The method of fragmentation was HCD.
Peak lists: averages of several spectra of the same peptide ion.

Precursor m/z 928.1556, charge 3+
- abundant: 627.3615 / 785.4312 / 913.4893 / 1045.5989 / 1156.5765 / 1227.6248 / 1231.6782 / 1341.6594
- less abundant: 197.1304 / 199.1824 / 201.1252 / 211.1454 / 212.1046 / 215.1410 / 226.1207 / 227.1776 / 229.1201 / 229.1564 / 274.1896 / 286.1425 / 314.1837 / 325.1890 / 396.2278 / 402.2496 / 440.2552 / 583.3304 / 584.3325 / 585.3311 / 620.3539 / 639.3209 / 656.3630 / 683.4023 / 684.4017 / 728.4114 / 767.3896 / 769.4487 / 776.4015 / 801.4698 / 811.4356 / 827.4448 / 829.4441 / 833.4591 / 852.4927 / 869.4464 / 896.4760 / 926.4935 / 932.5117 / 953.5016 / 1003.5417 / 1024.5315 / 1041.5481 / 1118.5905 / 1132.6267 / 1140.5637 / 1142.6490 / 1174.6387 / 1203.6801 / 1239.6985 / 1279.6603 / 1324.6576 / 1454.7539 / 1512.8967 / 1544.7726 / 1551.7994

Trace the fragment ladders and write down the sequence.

Precursor at m/z 928.1556 and 3+, hence neutral mass 2781.445 Da.

y series from the C-terminal end, starting value H2O + H+ (19.018):
y2 274.1896: +255.1718 = a gap consistent with R + V
y3 402.2496: +128.0600 = Q
y5 627.3615: +225.1119 = a gap consistent with P + Q
y6 728.4114: +101.0499 = T
y7 785.4312: +57.0198 = G
y8 913.4893: +128.0581 = Q
y9 1041.5481: +128.0588 = Q
y10 1156.5765: +115.0284 = D
y11 1227.6248: +71.0483 = A
y12 1341.6594: +114.0346 = N
y13 1454.7539: +113.0945 = L/I
y14 1551.7994: +97.0455 = P
Whole peptide (MH+) minus the last y ion: 1230.65 = a gap of unknown composition

From a start of one proton (1.007), the b ions read from the N-terminal end:
b2 229.1201: +228.1128 = a gap consistent with D + L/I, or E + V, or M + P
b3 286.1425: +57.0224 = G
b 656.3630: +370.2205 = a gap of unknown composition
b 769.4487: +113.0857 = L/I
b 932.5117: +163.0630 = Y
b 1045.5989: +113.0872 = L/I
b 1231.6782: +186.0793 = W

Reading, N- to C-terminus: <228.1128>G<370.2205>LYLWPLNADQQGT<225.1119>Q<255.1718> (unresolved stretches are given as masses). Read L as L or I.

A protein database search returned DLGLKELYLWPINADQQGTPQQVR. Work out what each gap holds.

- DL: calculated 228.111, observed 228.1128
- LKE: calculated 370.222, observed 370.2205
- PQ: calculated 225.111, observed 225.1119
- VR: calculated 255.170, observed 255.1718
Its calculated mass is 2781.445 Da, and the precursor gives 2781.445.

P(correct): 0.99
Peak assignments:
201.1252,a(2)
211.1454,internal PI
226.1207,internal PQ
229.1201,b(2)
274.1896,y(2)
286.1425,b(3)
314.1837,y(5)(2+)
325.1890,internal PIN
396.2278,internal PINA
402.2496,y(3)
627.3615,y(5)
639.3209,internal PINADQ
656.3630,b(6)
728.4114,y(6)
767.3896,y(14)-H2O(2+)
769.4487,b(7)
776.4015,y(14)(2+)
785.4312,y(7)
869.4464,y(15)(2+)
913.4893,y(8)
926.4935,b(16)-H2O(2+)
932.5117,b(8)
1024.5315,y(9)-NH3
1041.5481,y(9)
1045.5989,b(9)
1156.5765,y(10)
1203.6801,a(10)
1227.6248,y(11)
1231.6782,b(10)
1341.6594,y(12)
1454.7539,y(13)
1551.7994,y(14)